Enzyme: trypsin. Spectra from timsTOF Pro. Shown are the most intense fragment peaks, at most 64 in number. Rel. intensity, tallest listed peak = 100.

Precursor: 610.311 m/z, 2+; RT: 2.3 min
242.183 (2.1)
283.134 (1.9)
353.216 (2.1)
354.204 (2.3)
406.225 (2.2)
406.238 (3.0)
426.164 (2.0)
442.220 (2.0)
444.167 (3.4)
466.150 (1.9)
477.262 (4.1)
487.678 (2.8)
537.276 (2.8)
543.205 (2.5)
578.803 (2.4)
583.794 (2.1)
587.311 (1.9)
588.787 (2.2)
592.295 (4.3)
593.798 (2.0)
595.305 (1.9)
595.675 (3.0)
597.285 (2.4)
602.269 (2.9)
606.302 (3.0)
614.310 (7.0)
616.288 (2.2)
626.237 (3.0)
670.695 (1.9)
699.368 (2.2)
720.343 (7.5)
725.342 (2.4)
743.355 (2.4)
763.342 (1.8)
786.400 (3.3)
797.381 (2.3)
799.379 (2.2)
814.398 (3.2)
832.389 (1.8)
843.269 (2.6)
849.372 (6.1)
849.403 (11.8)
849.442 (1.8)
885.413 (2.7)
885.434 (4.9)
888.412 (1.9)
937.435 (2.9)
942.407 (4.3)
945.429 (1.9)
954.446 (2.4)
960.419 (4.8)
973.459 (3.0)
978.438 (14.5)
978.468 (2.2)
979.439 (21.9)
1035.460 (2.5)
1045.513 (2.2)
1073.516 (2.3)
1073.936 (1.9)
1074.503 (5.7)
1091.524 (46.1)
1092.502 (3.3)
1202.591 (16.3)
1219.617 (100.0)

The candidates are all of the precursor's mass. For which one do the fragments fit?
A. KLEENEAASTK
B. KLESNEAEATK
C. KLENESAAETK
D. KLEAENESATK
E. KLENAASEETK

Best fit: A
b and y ion matches: 13 for A, 5 for B, 7 for C, 7 for D and 5 for E.

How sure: 99%
Marked peaks: 242.18 = b2, 353.22 = b3-H2O, 354.20 = b3-NH3, 406.23 = y4, 477.26 = y5, 597.29 = b5-NH3, 606.30 = y6, 614.31 = b5, 720.34 = y7, 725.34 = b6-H2O, 743.36 = b6, 786.40 = a7, 797.38 = b7-NH3, 814.40 = b7, 849.40 = y8, 885.43 = b8, 954.45 = b9-H2O, 960.42 = y9-H2O, 978.44 = y9, 1045.51 = a10, 1073.52 = b10, 1074.50 = y10-NH3, 1091.52 = y10, 1219.62 = parent